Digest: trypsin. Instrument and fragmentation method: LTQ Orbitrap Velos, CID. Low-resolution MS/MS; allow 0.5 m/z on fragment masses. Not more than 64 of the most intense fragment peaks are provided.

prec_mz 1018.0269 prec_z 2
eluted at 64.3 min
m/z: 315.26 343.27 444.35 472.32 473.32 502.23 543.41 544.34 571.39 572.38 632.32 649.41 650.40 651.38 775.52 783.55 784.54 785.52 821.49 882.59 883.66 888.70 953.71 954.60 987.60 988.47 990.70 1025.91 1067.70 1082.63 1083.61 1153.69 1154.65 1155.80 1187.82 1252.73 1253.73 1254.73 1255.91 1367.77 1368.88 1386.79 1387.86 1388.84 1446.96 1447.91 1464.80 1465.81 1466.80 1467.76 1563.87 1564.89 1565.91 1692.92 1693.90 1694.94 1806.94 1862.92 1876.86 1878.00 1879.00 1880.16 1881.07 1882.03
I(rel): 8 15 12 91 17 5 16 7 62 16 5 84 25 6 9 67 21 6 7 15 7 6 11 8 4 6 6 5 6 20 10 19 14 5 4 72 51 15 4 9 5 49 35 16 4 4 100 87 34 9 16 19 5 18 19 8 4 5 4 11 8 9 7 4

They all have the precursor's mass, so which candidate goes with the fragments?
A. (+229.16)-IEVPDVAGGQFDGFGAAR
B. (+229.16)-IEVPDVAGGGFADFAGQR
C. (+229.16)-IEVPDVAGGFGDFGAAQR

C, i.e. (+229.16)-IEVPDVAGGFGDFGAAQR.

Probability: 0.99
Fragment annotation:
* 1464.80 = y15+
* 472.32 = b2+
* 1465.81 = y15+ 13C
* 649.41 = y6+
* 1252.73 = y13+
* 783.55 = b5+
* 571.39 = b3+
* 1253.73 = y13+ 13C
* 1386.79 = b12+
* 1387.86 = b12+ 13C
* 650.40 = y6+ 13C
* 784.54 = b5+ 13C
* 1082.63 = y11+
* 1693.90 = y17+ 13C
* 1153.69 = y12+
* 1692.92 = y17+
* 473.32 = b2+ 13C
* 572.38 = b3+ 13C
* 543.41 = a3+
* 1563.87 = y16+
* 343.27 = b1+
* 882.59 = b6+
* 1154.65 = y12+ 13C
* 444.35 = a2+
* 953.71 = b7+
* 1083.61 = y11+ 13C
* 1367.77 = y14+
* 954.60 = b7+ 13C
* 315.26 = a1+
* 883.66 = b6+ 13C
* 821.49 = y8+
* 1067.70 = b9+
* 502.23 = y5+
* 632.32 = y6-NH3+
* 1447.91 = y15-NH3+